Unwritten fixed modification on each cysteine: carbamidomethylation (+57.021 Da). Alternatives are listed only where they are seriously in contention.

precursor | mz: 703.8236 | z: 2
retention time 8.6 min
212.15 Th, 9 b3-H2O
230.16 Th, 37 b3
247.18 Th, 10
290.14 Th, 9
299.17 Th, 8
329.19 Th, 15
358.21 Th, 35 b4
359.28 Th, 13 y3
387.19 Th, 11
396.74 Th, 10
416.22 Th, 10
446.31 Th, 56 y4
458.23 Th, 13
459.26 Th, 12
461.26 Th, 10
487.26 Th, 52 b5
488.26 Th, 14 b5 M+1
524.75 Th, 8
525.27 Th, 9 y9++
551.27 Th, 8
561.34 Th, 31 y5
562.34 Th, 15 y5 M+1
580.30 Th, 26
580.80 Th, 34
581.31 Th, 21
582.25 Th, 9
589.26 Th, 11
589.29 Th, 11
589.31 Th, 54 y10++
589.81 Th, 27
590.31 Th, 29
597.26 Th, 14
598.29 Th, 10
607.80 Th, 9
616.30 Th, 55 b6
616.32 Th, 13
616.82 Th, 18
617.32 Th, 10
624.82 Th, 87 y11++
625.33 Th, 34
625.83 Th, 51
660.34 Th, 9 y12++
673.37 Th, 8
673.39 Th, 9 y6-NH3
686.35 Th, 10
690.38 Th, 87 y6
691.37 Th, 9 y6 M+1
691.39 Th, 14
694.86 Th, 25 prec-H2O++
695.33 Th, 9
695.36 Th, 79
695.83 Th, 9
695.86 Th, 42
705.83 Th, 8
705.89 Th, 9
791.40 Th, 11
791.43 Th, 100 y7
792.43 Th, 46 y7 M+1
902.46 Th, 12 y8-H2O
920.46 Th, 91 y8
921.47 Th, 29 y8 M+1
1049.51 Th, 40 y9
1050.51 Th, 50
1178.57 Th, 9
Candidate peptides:
  SAAQEETEDSALR (0.99)
Mods: none
Elemental formula: C55H91N17O26
Calculated monoisotopic mass: 1405.6321 Da
Mass error: +0.4 ppm
Intensity explained: 57%
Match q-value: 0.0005
Protein match: Lysophospholipase NTE1 (NTE1, Q04958)
Position in protein: 682-694
Precursor neutral mass: 1405.633 Da
Residues the ladder does not order: A11-R13

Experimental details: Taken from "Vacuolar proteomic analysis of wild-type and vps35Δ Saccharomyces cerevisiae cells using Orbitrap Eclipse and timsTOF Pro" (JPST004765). Sample origin: Saccharomyces cerevisiae. Conditions of this sample: strain: BY4741; material: isolated vacuoles; genotype: vps35 deletion; time: stationary phase. Proteolysis was carried out with trypsin. Low-resolution MS/MS; allow 0.5 m/z on fragment masses.